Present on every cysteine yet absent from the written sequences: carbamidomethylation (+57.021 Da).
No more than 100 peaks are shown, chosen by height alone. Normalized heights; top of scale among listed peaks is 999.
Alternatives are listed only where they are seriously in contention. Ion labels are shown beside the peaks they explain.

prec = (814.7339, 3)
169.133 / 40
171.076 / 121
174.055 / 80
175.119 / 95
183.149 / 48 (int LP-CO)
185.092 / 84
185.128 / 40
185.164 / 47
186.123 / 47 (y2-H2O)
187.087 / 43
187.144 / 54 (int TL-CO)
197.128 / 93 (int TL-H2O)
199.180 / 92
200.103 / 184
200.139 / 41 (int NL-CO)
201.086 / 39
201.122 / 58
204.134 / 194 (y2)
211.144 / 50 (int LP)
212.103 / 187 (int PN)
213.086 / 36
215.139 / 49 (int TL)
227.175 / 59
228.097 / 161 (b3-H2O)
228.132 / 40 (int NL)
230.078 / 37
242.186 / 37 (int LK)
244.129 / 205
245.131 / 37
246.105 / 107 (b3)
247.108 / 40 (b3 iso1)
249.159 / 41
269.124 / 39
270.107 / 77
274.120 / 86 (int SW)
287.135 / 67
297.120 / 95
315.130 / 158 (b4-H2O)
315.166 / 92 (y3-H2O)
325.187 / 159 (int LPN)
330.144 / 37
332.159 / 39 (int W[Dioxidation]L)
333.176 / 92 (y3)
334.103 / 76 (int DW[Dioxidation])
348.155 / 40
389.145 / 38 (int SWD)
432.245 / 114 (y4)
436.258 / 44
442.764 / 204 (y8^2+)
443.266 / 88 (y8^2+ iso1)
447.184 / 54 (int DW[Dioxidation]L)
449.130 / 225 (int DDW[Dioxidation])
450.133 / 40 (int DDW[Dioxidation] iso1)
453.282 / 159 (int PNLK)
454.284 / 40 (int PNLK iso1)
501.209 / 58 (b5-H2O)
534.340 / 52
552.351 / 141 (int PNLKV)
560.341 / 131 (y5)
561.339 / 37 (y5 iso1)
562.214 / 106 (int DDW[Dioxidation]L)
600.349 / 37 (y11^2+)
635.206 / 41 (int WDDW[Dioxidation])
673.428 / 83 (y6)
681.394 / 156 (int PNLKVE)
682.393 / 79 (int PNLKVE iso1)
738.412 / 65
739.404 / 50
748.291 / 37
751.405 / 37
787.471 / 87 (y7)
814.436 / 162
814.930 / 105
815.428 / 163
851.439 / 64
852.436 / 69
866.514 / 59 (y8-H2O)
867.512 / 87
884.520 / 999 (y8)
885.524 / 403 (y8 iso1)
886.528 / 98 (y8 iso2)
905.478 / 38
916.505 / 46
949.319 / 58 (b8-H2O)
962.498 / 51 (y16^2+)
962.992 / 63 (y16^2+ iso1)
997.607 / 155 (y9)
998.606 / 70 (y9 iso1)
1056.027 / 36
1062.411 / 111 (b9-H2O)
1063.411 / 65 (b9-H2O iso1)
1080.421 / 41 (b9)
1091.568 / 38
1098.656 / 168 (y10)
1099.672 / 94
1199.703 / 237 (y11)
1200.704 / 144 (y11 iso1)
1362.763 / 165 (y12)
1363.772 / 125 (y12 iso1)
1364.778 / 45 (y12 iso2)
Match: SGTSWDDW[Dioxidation]LYTTLPNLKVEGK [80%]
Measured neutral mass: 2441.180 Da

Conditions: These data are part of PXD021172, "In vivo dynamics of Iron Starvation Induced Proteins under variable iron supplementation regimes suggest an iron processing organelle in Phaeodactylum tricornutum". Source organism: Phaeodactylum tricornutum. The sample: material: cells. Digestion: trypsin. Data were collected on Q Exactive Plus.